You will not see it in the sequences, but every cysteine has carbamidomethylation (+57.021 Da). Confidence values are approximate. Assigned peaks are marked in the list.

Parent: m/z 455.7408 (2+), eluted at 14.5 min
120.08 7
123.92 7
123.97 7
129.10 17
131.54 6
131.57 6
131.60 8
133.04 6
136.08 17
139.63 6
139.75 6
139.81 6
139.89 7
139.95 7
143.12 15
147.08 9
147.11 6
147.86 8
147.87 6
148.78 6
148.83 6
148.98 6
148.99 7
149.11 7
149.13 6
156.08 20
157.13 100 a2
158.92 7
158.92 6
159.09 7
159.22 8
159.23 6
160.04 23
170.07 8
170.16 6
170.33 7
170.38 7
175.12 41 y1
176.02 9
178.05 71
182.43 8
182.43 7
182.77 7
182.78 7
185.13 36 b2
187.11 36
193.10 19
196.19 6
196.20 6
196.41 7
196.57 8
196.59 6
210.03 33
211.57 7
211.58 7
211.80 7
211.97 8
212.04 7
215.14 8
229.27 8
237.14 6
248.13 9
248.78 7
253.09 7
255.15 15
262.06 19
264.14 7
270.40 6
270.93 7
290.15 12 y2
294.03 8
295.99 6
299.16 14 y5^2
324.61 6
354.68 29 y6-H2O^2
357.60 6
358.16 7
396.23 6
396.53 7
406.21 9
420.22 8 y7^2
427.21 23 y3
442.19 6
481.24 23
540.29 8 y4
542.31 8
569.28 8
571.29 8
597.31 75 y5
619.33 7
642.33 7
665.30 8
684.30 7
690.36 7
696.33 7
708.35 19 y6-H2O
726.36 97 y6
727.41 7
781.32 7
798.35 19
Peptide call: ALEGLHDR (almost certain, 99%)
Modified residues: none
Molecular formula: C38H63N13O13
Calculated monoisotopic mass: 909.4668 Da
Precursor mass error: +0.2 ppm
Source protein: Large ribosomal subunit assembly factor BipA (bipA, Q1Q4Q3)
Position in protein: 504-511
Organism: Kuenenia stuttgartiensis
Neutral mass: 909.467 Da
Specificity: one end was not made by the enzyme
Residues the ladder does not order: none

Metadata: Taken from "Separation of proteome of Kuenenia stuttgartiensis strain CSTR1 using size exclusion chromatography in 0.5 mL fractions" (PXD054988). Sample: Candidatus Kuenenia stuttgartensis. Recorded for this sample: run type: fraction series; strain: CSTR1; material: cell extract; extract: size exclusion fraction F17 (0.5 mL); fraction: F17. Protein digestion was performed with trypsin. Spectra were recorded on Orbitrap Fusion using HCD fragmentation.